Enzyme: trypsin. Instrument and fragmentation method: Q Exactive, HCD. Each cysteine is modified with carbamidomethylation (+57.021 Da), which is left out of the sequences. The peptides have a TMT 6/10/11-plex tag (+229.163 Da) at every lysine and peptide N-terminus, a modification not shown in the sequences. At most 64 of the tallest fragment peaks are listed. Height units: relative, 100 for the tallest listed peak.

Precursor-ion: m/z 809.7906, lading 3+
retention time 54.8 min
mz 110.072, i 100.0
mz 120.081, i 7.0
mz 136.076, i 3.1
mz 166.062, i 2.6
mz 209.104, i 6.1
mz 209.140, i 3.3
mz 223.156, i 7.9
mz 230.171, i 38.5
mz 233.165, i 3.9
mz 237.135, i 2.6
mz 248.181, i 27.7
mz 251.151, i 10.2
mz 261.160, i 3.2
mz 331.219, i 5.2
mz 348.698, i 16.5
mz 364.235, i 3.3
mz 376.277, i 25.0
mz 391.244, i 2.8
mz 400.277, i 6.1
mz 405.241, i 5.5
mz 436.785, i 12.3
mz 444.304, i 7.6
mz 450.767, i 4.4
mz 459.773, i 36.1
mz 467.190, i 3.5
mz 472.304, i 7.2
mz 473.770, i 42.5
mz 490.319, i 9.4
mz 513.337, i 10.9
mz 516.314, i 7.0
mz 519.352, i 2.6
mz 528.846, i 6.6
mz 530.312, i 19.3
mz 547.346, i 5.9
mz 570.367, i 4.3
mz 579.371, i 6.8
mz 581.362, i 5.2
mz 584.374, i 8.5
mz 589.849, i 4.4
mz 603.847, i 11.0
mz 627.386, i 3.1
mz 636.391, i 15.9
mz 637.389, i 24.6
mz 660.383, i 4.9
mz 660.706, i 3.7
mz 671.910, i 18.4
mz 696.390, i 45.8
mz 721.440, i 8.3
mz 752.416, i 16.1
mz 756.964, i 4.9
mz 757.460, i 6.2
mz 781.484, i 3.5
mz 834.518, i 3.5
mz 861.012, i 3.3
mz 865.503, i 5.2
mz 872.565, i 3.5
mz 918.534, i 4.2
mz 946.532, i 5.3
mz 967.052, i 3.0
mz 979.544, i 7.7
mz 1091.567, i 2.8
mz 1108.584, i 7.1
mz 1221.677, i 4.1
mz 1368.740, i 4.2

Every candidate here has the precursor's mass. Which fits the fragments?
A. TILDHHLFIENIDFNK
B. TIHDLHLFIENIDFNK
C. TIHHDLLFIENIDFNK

TIHDLHLFIENIDFNK, candidate B.

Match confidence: 99%
Peaks accounted for: 110.072 [immonium H], 120.081 [immonium F], 223.156 [internal IH-28], 230.171 [cleaved tag], 233.165 [internal LF-28], 251.151 [internal IH], 261.160 [internal LF], 331.219 [b1], 348.698 [b4(2+)], 364.235 [internal LHL], 376.277 [y1], 405.241 [b5(2+)], 444.304 [b2], 473.770 [b6(2+)], 490.319 [y2], 530.312 [b7(2+)], 581.362 [b3], 603.847 [b8(2+)], 637.389 [y3], 660.383 [b9(2+)], 696.390 [b4], 752.416 [y4], 865.503 [y5], 918.534 [a6], 946.532 [b6], 979.544 [y6], 1091.567 [y7-17], 1108.584 [y7], 1221.677 [y8], 1368.740 [y9]